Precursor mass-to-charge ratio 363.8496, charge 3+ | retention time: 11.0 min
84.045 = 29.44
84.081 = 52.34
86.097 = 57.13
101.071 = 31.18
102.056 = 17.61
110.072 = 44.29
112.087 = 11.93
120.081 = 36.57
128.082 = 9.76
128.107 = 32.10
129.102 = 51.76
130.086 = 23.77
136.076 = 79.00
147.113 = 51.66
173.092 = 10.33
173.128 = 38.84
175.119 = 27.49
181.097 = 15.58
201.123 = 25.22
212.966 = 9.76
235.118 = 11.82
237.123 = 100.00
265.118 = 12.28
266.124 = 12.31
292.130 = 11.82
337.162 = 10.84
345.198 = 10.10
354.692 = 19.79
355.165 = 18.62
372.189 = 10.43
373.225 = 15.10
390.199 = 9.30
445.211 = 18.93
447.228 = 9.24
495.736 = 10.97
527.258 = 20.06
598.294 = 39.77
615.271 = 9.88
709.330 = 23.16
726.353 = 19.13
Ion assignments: 84.045 is imm(Q-NH3) | 84.081 is imm(K-NH3) | 101.071 is imm(Q) | 110.072 is imm(H) | 129.102 is y1-H2O | 130.086 is y1-NH3 | 136.076 is imm(Y) | 147.113 is y1 | 173.128 is a2 | 201.123 is b2 | 237.123 is internal TY-CO | 265.118 is internal TY | 266.124 is internal HQ | 292.130 is internal YQ | 337.162 is internal QAH | 355.165 is y6-NH3 2+ | 372.189 is y3-H2O | 390.199 is y3 | 445.211 is y7 2+ | 495.736 is y8 2+ | 527.258 is y4 | 598.294 is y5 | 709.330 is y6-NH3 | 726.353 is y6
Candidate: VTYQAHQDK
Estimated probability: 0.99
Modifications: none
Error: +1.7 ppm
Cleavages seen: 7 of 8
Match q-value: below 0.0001
Observed mass: 1088.527 Da

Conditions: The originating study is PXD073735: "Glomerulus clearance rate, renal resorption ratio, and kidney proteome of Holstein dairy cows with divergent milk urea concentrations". Taxon: Bos taurus. Recorded for this sample: strain: German Holstein; material: kidney cortex and medulla; medium: total mixed ration, 15% crude protein. Enzymatic digestion was performed using trypsin. These spectra were measured on Q Exactive HF.